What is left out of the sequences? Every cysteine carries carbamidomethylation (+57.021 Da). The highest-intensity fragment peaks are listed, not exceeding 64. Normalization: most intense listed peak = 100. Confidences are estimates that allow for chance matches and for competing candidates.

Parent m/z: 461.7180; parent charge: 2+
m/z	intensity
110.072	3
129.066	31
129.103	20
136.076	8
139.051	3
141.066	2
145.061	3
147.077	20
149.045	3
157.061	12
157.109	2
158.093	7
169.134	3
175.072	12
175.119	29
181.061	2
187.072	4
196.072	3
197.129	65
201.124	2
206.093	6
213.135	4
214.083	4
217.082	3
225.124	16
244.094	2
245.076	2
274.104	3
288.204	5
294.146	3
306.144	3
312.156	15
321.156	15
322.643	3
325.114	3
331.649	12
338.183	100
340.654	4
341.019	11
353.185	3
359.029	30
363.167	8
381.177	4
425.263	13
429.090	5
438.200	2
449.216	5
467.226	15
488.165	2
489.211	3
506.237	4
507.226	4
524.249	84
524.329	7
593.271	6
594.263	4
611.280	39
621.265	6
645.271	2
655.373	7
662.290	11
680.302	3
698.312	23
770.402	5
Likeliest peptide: [-17.0265]-QISSGEYR - confident, 99%
Modifications: cyclisation to pyroglutamate on the N-terminus; Calculated mass: 921.4192 Da; Error: +2.4 ppm; Explained intensity: 69%; Measured neutral mass: 921.421 Da
Interpreted peaks: y2 338.183, y4 524.249, a2 197.129, y5 611.280, y1 175.119, y6 698.312, int. SS-CO 147.077, b2 225.124, y3 467.226, b3 312.156, y2-NH3 321.156, int. SS-H2O 157.061, int. SS 175.072, imm. Y 136.076, y1-NH3 158.093, y5-H2O 593.271, y3-H2O 449.216, y4-H2O 506.237, y6-H2O^2+ 340.654, y4-NH3 507.226, int. GE 187.072, b4-H2O 381.177, y6-H2O 680.302, int. SG 145.061, int. SGE 274.104, b3-H2O 294.146, y5^2+ 306.144, int. IS 201.124, b5-H2O 438.200, y1-H2O 157.109
Apparently also in the isolation window: IKDEQDMVHIR/3 at m/z 461.91, with y2 288.204, y3 425.263, y4 524.329, y5 655.373, y6 770.402

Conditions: The sample analysed here came from Homo sapiens. The peptides result from digestion with trypsin. The method of fragmentation was HCD.